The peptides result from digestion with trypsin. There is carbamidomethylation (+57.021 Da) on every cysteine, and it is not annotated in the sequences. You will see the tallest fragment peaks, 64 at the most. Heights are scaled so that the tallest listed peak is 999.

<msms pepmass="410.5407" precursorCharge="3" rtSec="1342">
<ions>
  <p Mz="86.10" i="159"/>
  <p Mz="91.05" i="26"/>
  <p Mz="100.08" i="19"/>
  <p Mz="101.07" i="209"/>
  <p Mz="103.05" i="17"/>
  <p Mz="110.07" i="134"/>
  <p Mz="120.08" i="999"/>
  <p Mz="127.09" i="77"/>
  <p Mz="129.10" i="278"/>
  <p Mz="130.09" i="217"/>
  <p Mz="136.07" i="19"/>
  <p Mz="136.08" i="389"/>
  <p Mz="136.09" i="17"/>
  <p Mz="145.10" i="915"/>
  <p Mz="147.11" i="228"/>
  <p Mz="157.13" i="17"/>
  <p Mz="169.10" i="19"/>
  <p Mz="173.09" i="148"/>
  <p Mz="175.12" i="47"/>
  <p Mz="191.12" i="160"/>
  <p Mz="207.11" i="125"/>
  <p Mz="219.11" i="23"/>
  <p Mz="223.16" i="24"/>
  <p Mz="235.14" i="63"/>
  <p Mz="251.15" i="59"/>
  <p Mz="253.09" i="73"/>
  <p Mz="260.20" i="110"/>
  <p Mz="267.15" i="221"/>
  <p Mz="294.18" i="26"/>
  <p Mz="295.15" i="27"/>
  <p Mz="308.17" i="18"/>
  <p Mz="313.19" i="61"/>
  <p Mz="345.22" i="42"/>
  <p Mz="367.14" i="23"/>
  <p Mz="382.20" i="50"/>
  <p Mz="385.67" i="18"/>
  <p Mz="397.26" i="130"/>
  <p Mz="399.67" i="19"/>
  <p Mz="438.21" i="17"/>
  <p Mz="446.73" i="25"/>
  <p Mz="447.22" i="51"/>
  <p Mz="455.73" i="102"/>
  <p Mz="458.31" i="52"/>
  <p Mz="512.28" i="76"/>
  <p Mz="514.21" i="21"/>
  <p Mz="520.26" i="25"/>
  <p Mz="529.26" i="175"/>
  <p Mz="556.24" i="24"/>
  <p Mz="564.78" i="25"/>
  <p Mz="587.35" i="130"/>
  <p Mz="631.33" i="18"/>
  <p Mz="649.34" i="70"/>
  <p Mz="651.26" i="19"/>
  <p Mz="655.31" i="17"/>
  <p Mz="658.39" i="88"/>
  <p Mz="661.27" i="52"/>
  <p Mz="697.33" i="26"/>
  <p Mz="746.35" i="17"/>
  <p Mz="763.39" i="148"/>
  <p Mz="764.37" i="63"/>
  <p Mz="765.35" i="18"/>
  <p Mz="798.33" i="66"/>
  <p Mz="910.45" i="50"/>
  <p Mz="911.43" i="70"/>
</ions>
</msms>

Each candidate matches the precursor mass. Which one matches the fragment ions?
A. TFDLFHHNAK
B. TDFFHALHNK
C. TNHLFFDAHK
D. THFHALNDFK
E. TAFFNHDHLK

E, peptide TAFFNHDHLK. Matched b and y ions: 2 for A, 2 for B, 4 for C, 3 for D and 12 for E.

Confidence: 0.99
Peak labels:
120.08  immonium F
145.10  a2
129.10  y1-H2O
147.11  y1
267.15  FF-CO internal
130.09  y1-NH3
529.26  y8^2
191.12  AF-CO internal
86.10  immonium L/I
173.09  b2
763.39  y6
110.07  immonium H
397.26  y3
260.20  y2
455.73  y7^2
512.28  y4
253.09  HD internal
649.34  y5
251.15  HL internal
447.22  y7-NH3^2
910.45  y7
382.20  y6^2
295.15  FF internal
520.26  y8-H2O^2
446.73  y7-H2O^2
564.78  y9^2
223.16  HL-CO internal
219.11  AF internal
367.14  NHD internal
514.21  FNHD internal
631.33  y5-H2O
746.35  y6-NH3